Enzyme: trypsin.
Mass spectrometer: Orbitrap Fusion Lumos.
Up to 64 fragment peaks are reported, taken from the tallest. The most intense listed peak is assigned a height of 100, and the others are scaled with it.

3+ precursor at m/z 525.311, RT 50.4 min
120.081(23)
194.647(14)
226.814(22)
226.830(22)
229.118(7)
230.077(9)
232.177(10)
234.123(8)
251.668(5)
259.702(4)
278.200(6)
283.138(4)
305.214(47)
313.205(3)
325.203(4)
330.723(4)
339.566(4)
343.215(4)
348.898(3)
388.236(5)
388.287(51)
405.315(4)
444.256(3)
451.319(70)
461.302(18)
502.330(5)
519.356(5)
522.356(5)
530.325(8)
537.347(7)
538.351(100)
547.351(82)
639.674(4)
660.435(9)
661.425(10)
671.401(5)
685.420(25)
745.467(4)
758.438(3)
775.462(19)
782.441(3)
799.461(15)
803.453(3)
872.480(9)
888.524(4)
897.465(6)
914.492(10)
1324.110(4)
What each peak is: 451.319 -> y_1 | 538.351 -> y_2 | 685.420 -> y_3 | 343.215 -> y_3²⁺ | 799.461 -> y_4 | 914.492 -> y_5 | 547.351 -> b_2 | 660.435 -> b_3 | 330.723 -> b_3²⁺ | 775.462 -> b_4 | 388.236 -> b_4²⁺ | 782.441 -> y_4-NH3 | 897.465 -> y_5-NH3 | 530.325 -> b_2-NH3 | 758.438 -> b_4-NH3 | 872.480 -> b_5-NH3 | 519.356 -> a_2 | 229.118 -> LD internal | 230.077 -> DN internal | 120.081 -> F immonium | 305.214 -> whole tag
Sequence: NK[TMTpro]LDNFSK[TMTpro] (confidence 0.99)
Monoisotopic mass: 1572.9121 Da; Bond coverage: 6 of 7; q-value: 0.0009; Protein match: diguanylate cyclase (Bd1434, Q6MN29); Position in protein: 101-108; Protein's organism: Bdellovibrio bacteriovorus; Residues the ladder does not order: N1-K2